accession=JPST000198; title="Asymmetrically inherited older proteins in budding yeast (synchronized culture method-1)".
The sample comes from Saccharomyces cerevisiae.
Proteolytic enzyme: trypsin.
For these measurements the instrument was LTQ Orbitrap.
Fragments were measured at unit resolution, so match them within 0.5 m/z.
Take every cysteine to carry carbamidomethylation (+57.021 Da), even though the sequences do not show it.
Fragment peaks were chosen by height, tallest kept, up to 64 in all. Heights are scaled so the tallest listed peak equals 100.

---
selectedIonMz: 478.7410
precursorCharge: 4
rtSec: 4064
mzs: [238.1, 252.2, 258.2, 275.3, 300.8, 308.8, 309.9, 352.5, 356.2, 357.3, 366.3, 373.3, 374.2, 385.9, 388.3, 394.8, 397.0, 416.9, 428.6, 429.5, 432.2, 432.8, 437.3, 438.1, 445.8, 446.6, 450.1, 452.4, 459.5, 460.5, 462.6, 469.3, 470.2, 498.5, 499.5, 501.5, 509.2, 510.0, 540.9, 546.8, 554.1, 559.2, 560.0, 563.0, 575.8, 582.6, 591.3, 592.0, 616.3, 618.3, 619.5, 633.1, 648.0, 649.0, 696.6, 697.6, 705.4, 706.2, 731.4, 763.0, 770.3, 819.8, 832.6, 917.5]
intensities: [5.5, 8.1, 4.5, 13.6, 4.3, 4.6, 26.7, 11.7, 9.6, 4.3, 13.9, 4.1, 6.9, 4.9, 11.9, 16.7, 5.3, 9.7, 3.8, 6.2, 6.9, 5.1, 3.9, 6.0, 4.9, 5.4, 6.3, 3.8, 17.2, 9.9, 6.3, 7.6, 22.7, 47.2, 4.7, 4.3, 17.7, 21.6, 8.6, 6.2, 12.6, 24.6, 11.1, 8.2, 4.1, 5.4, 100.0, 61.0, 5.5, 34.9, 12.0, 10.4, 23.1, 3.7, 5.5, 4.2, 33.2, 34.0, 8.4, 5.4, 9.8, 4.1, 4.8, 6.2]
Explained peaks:
275.3	y2
388.3	y3
501.5	y4
616.3	y5
832.6	y7
416.9	y7^2
498.5	y8^2
563.0	y9^2
591.3	y10^2
648.0	y11^2
705.4	y12^2
374.2	b3
252.2	b4^2
618.3	b5
309.9	b5^2
731.4	b6
366.3	b6^2
917.5	b8
459.5	b8^2
706.2	b12^2
763.0	b13^2
509.2	b13^3
356.2	b3-18
394.8	b7^2 or y10^3
770.3	b7-18 or y13^2
First choice: HHVEDLGEYSEDLLKK, 99%
Molecular formula: C84H130N22O29 | Explained intensity: 58% | Taxon: Saccharomyces cerevisiae | Precursor neutral mass: 1910.935 Da | Order not fixed by the main ion series: H1-V3, S10-E11